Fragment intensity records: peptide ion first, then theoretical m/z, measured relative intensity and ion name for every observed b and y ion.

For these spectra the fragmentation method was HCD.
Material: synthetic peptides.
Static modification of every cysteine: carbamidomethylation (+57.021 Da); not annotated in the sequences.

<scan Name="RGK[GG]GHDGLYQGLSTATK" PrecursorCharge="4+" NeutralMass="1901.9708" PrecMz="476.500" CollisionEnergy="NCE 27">
<mass>147.113 248.160 254.142 310.684 319.198 366.853 383.191 403.224 409.539 411.702 420.245 428.546 468.244 495.252 507.277 549.776 613.805 620.361 642.316 650.348 677.383 698.858 742.374 765.375 805.441 822.397 935.481 1098.544</mass>
<I>0.050 0.130 0.030 0.030 0.140 0.030 0.030 0.010 0.060 0.140 0.180 0.050 0.970 0.040 1.000 0.880 0.180 0.140 0.950 0.030 0.720 0.050 0.020 0.030 0.030 0.010 0.050 0.010</I>
<ion>"y1" "y2" "y5^2" "y6^2" "y3" "b9^3" "b6^2" "y8^2" "b10^3" "b7^2" "y4" "b11^3" "b8^2" "b13^3" "y5" "b9^2" "b10^2" "y6" "b11^2" "b5" "y7" "b12^2" "b13^2" "b6" "y8" "b7" "b8" "b9"</ion>
</scan>

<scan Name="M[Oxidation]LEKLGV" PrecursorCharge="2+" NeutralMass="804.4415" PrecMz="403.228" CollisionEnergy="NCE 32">
<mass>118.086 175.108 261.127 288.192 390.169 416.287 518.264 545.329 631.348 658.413 688.370</mass>
<I>0.541 0.684 0.286 0.265 0.214 0.684 0.031 1.000 0.041 0.265 0.041</I>
<ion>"y1" "y2" "b2" "y3" "b3" "y4" "b4" "y5" "b5" "y6" "b6"</ion>
</scan>

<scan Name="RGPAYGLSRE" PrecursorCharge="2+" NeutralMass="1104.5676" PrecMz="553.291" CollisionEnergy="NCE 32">
<mass>148.060 214.130 382.220 391.194 446.730 479.764 545.283 561.299 602.305 715.389 724.362 802.421 892.452 949.474</mass>
<I>0.110 0.060 0.120 0.070 0.090 0.440 1.000 0.140 0.260 0.390 0.140 0.260 0.270 0.590</I>
<ion>"y1" "b2" "b4" "y3" "y8^2" "b9^2" "b5" "y5" "b6" "b7" "y6" "b8" "y8" "y9"</ion>
</scan>

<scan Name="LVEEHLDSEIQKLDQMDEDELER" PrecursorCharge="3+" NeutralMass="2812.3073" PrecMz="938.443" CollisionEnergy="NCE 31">
<mass>175.119 213.160 304.162 342.202 417.246 471.245 546.288 608.304 661.315 721.388 760.849 767.909 790.358 836.415 905.385 923.447 989.457 1012.486 1036.425 1046.971 1052.490 1103.513 1164.484 1172.042 1279.511 1293.632 1301.085 1392.595 1421.727 1520.690</mass>
<I>0.460 0.620 0.100 0.190 0.170 0.070 0.570 0.480 0.250 0.310 0.210 0.130 0.630 0.320 0.740 0.170 0.200 0.080 0.660 0.210 0.600 0.190 0.540 0.110 1.000 0.390 0.080 0.630 0.070 0.200</I>
<ion>"y1" "b2" "y2" "b3" "y3" "b4" "y4" "b5" "y5" "b6" "y12^2" "b13^2" "y6" "b7" "y7" "b8" "y16^2" "b17^2" "y8" "y17^2" "b9" "y18^2" "y9" "y19^2" "y10" "b11" "y21^2" "y11" "b12" "y12"</ion>
</scan>

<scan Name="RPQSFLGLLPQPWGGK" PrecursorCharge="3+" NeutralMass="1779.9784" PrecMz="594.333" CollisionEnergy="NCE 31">
<mass>147.113 261.156 365.206 385.203 393.716 441.745 447.235 450.259 469.252 506.801 544.288 616.320 672.346 729.404 769.399 786.426 882.483 899.510 1012.594 1052.589</mass>
<I>0.030 0.080 0.030 0.370 0.090 0.040 0.030 0.130 0.020 0.030 0.840 0.070 0.030 0.040 1.000 0.650 0.080 0.840 0.230 0.030</I>
<ion>"y1" "y3" "b6^2" "y7^2" "b7^2" "y8^2" "y4" "b8^2" "b4" "b9^2" "y5" "b5" "y6" "b6" "y7" "b7" "y8" "b8" "b9" "y10"</ion>
</scan>

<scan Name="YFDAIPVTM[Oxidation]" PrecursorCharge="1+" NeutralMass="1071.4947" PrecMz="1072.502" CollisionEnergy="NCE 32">
<mass>166.053 267.101 311.139 366.169 426.166 463.222 497.203 576.306 610.287</mass>
<I>0.080 0.890 0.090 0.060 0.470 1.000 0.180 0.030 0.010</I>
<ion>"y1" "y2" "b2" "y3" "b3" "y4" "b4" "y5" "b5"</ion>
</scan>

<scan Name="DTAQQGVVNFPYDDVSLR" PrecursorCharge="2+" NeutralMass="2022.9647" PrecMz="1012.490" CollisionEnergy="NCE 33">
<mass>175.119 217.082 288.119 288.203 375.235 416.178 474.303 544.236 589.330 601.258 700.326 704.357 799.394 867.421 964.473 1060.506 1111.542 1225.585 1324.653 1423.722 1480.743 1608.802</mass>
<I>0.170 0.150 0.070 0.060 0.170 0.160 0.320 0.090 0.340 0.160 0.120 0.060 0.050 0.040 1.000 0.040 0.350 0.540 0.510 0.080 0.260 0.040</I>
<ion>"y1" "b2" "b3" "y2" "y3" "b4" "y4" "b5" "y5" "b6" "b7" "y6" "b8" "y7" "y8" "b10" "y9" "y10" "y11" "y12" "y13" "y14"</ion>
</scan>

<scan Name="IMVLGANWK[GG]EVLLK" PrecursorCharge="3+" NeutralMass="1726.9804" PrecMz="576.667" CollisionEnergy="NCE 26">
<mass>147.113 245.132 260.197 344.200 373.281 457.284 472.349 515.308 572.330 601.392 607.848 636.359 692.901 734.903 742.435 807.955 843.530 1029.609 1143.652 1271.711</mass>
<I>0.050 0.290 0.050 0.100 0.040 0.020 0.020 0.040 0.040 0.060 0.030 0.290 0.440 0.010 1.000 0.320 0.050 0.030 0.030 0.040</I>
<ion>"y1" "b2" "y2" "b3" "y3" "b4" "y4" "y7^2" "y8^2" "y5" "y9^2" "y10^2" "y11^2" "b12^2" "y12^2" "y13^2" "y6" "y7" "y8" "y10"</ion>
</scan>

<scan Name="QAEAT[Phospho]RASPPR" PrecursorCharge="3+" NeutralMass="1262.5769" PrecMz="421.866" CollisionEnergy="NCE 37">
<mass>175.119 185.116 272.172 342.201 369.224 456.257 527.294</mass>
<I>0.730 0.130 0.370 0.260 1.000 0.560 0.670</I>
<ion>"y1" "y3^2" "y2" "y6^2" "y3" "y4" "y5"</ion>
</scan>